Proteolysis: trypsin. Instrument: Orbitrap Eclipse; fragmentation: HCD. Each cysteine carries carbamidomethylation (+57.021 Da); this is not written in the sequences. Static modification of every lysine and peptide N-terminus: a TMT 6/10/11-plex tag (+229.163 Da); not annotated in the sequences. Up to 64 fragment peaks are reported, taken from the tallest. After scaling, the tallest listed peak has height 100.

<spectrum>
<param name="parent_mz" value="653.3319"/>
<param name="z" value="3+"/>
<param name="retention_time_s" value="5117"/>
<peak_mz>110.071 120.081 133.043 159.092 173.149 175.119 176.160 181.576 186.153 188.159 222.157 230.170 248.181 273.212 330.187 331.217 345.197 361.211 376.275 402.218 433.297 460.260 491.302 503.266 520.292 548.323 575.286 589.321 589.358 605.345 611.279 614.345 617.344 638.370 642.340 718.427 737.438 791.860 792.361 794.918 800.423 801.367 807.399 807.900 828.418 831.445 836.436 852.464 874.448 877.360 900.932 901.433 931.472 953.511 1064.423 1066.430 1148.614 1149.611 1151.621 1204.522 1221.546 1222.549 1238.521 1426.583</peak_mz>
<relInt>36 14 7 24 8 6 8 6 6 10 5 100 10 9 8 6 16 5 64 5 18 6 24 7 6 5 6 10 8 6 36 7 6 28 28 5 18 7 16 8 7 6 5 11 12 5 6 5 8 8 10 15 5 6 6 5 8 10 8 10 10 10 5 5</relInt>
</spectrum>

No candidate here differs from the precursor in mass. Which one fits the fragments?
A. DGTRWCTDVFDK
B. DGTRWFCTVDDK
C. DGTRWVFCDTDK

Select A (DGTRWCTDVFDK).

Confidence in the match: 99%
What each peak is:
| m/z | ion |
|---|---|
| 376.275 | y1 +K |
| 491.302 | y2 +D |
| 638.370 | y3 +F |
| 737.438 | y4 +V |
| 852.464 | y5 +D |
| 953.511 | y6 +T |
| 807.399 | y11^2 |
| 345.197 | b1 +D |
| 402.218 | b2 +G |
| 503.266 | b3 +T |
| 330.187 | b4^2 +R |
| 1221.546 | b8 |
| 611.279 | b8^2 |
| 791.860 | b11^2 +VFD |
| 642.340 | b4-NH3 |
| 828.418 | b5-NH3 |
| 1204.522 | b8-NH3 |
| 120.081 | F immonium |
| 133.043 | C(cam) immonium |
| 159.092 | W immonium |
| 230.170 | whole tag |
| 1222.549 | b8 13C |
Looks chimeric with: MLDIGGDK/2 at m/z 653.87, with y3 548.323, b3 589.321, y4 605.345, y5 718.427, b7 931.472